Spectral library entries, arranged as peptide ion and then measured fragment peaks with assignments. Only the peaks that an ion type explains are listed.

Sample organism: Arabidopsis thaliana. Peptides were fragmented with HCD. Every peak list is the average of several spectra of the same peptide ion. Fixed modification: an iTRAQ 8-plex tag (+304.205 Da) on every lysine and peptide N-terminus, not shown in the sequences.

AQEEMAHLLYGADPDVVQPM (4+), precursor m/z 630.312
101.071 158 imm Q
110.071 999 imm H
136.076 191 imm Y
213.087 477 internal-DP
247.111 739 y2
312.155 277 internal-PDV
328.113 116 internal-DPD
376.247 240 b1
504.304 90 b2
551.268 549 b7(2+)
607.810 175 b8(2+)
633.347 90 b3
664.350 93 b9(2+)
762.397 203 b4
893.428 213 b5
964.471 468 b6
Certainty: secure, 99%

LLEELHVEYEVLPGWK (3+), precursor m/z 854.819
110.071 999 imm H
136.075 107 imm Y
159.091 141 imm W
418.292 272 b1
451.314 198 y1
520.305 475 b6(2+)
531.377 150 b2
569.835 103 b7(2+)
634.361 237 b8(2+)
660.419 196 b3
761.468 89 a4
789.462 614 b4
791.469 243 y4
874.551 79 a5
902.547 625 b5
Certainty: secure, 99%

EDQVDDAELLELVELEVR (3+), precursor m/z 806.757
175.118 728 y1
215.138 556 internal-EL-28
243.133 679 internal-EL
274.186 772 y2
434.251 537 b1
516.312 445 y4
549.278 842 b2
645.354 417 y5
677.335 999 b3
744.424 503 y6
857.507 449 y7
1006.458 724 b6
1206.537 499 b8
Certainty: secure, 99%